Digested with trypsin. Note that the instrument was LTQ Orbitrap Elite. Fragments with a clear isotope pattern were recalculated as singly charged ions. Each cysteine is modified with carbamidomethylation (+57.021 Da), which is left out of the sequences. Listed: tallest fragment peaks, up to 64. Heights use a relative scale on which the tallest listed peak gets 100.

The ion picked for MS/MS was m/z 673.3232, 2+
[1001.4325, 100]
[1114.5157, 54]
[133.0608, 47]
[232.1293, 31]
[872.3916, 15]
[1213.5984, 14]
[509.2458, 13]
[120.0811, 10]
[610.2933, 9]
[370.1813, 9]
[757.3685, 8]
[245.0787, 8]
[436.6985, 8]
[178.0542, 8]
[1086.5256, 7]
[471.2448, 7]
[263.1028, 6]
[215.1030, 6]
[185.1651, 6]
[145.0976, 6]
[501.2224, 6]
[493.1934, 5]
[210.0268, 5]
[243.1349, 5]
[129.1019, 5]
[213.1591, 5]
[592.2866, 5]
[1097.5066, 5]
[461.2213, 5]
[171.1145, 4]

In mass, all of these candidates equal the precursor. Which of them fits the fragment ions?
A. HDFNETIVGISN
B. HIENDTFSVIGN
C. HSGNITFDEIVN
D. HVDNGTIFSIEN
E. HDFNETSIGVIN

C.

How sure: 99%
Fragment matches:
120.0811,imm(F)
133.0608,y1
185.1651,internal IV-CO
213.1591,internal IV
215.1030,y2-NH3
232.1293,y2
243.1349,internal EI
245.0787,internal DE
263.1028,internal FD
370.1813,b7-H2O^2
436.6985,b8^2
493.1934,internal TFDE
501.2224,b9^2
509.2458,b5
592.2866,b6-H2O
610.2933,b6
757.3685,b7
872.3916,b8
1001.4325,b9
1086.5256,a10
1114.5157,b10
1213.5984,b11